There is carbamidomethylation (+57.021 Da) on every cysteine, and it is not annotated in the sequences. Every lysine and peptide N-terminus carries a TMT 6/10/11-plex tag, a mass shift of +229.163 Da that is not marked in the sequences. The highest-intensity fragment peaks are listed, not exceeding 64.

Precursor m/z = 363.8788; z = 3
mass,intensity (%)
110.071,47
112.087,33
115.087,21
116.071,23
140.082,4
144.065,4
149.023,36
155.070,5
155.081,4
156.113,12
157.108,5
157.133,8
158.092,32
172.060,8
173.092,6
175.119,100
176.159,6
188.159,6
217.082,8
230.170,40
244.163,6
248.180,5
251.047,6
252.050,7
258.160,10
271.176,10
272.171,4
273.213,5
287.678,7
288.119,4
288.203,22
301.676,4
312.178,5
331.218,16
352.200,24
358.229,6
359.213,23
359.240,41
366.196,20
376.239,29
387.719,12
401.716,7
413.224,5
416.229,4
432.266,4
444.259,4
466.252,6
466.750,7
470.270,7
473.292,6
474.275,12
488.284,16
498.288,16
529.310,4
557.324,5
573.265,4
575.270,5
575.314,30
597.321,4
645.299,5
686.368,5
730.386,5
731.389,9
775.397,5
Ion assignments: 112.087 Imm-R-NH3, 157.108 y(1)-H2O, 158.092 y(1)-NH3, 175.119 y(1), 217.082 internal SE, 230.170 cleaved tag, 258.160 b(2)^2, 271.176 y(2)-NH3, 288.119 internal SEA, 288.203 y(2), 301.676 b(3)^2, 331.218 a(1), 359.213 b(1), 359.240 y(3), 366.196 b(4)^2, 401.716 b(5)^2, 470.270 y(4)-H2O, 488.284 y(4), 498.288 b(2)-NH3, 575.314 y(5), 731.389 b(4)
Candidates, best first:
1. ERSEALR [near certain]
Mods: only the fixed ones
Calculated mass: 1088.6141 Da
Intensity explained: 53%
Backbone bonds with an ion: 6 of 6
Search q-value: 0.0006
Order not fixed by the main ion series: none

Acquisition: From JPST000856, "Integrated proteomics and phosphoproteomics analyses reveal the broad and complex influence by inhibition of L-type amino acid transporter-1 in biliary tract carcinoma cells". The biological material was derived from Homo sapiens. Conditions of this sample: strain: KKU-100; material: biliary tract cancer cells; extract: whole proteome. The peptides come from proteins digested with trypsin. Mass spectrometer: Q Exactive.